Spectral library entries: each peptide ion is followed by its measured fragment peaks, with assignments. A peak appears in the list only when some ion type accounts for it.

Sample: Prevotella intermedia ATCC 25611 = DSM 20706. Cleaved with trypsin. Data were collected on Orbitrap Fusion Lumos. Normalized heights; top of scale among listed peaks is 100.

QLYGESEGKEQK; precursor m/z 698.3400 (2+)
(101.07,8) a1
(129.10,22) y1-H2O
(130.09,6) y1-NH3
(136.08,67) imm(Y)
(147.11,15) y1
(186.12,7) int. GK
(187.07,9) int. GE
(199.07,4) int. ES-H2O
(214.15,78) a2
(217.08,6) int. ES
(221.09,7) int. YG
(224.14,22) b2-H2O
(225.12,8) b2-NH3
(242.15,36) b2
(257.16,9) y2-H2O
(258.14,14) y2-NH3
(274.10,4) int. GES
(275.17,13) y2
(350.13,9) int. YGE
(386.20,12) y3-H2O
(388.19,25) b3-NH3
(403.21,7) y7++
(404.21,9) y3
(405.21,15) b3
(445.21,12) b4-NH3
(496.24,17) y9++
(569.26,7) y10-NH3++
(572.31,5) y5-NH3
(573.27,5) b5-H2O
(574.25,4) b5-NH3
(577.77,28) y10++
(589.33,25) y5
(591.28,10) b5
(625.29,3) b11++
(625.79,5) b11++ 13C
(634.32,4) y11++
(661.28,4) b6-NH3
(689.34,70) precursor-H2O++
(689.83,100) precursor-NH3++
(718.37,10) y6
(787.39,6) y7-H2O
(788.38,4) y7-NH3
(805.40,44) y7
(846.36,5) b8-H2O
(916.43,5) y8-H2O
(934.45,14) y8
(973.45,6) y9-H2O
(974.45,10) b9-H2O
(991.47,66) y9
(1103.49,4) b10-H2O
(1104.49,11) b10-NH3
(1121.50,5) b10
(1154.53,87) y10
(1232.55,6) b11-NH3
(1267.61,5) y11
Reliability: 99%

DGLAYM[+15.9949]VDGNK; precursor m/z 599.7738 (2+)
(86.10,100) imm(L/I)
(129.10,31) y1-H2O
(130.09,8) y1-NH3
(136.08,81) imm(Y)
(147.11,16) y1
(173.06,21) b2
(258.14,33) a3
(286.14,78) b3
(318.18,39) y3
(357.18,17) b4
(382.14,12) int. AYM[+15.9949]
(421.69,8) y7++
(433.20,31) y4
(532.27,35) y5
(615.31,23) y6-CH4SO
(679.31,34) y6
(778.37,47) y7-CH4SO
(842.37,52) y7
(849.41,53) y8-CH4SO
(913.41,44) y8
Reliability: 99%